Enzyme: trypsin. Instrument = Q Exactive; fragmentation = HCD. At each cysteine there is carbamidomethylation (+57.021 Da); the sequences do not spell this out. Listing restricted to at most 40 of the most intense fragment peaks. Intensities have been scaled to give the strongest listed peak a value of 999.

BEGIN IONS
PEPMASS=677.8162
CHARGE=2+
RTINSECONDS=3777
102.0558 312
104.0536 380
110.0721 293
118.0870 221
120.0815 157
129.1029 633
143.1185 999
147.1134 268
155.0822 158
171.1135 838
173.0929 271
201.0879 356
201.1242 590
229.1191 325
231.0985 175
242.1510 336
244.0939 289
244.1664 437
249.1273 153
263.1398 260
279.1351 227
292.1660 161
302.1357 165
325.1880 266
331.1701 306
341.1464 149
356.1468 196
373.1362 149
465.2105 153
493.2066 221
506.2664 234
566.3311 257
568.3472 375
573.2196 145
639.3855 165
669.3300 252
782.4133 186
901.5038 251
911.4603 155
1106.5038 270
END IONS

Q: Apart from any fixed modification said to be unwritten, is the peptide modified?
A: Nope.

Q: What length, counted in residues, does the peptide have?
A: Length: 11 residues.

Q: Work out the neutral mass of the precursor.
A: Take the m/z, subtract 1.00728, multiply what remains by 2, and you get 1353.618 Da.

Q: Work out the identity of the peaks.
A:
  102.0558 immonium E
  104.0536 immonium M
  118.0870 y1
  173.0929 a2
  201.0879 b2
  249.1273 y2
  373.1362 int ENE
  506.2664 y4
  573.2196 b5
  669.3300 y5
  782.4133 y6
  911.4603 y7
  1106.5038 b9

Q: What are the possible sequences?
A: AENEEIYKEMV [99%]

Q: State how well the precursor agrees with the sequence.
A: Theoretical m/z 677.8134; mass error +4.1 ppm.

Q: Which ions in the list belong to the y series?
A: y1, y2, y4, y5, y6 and y7.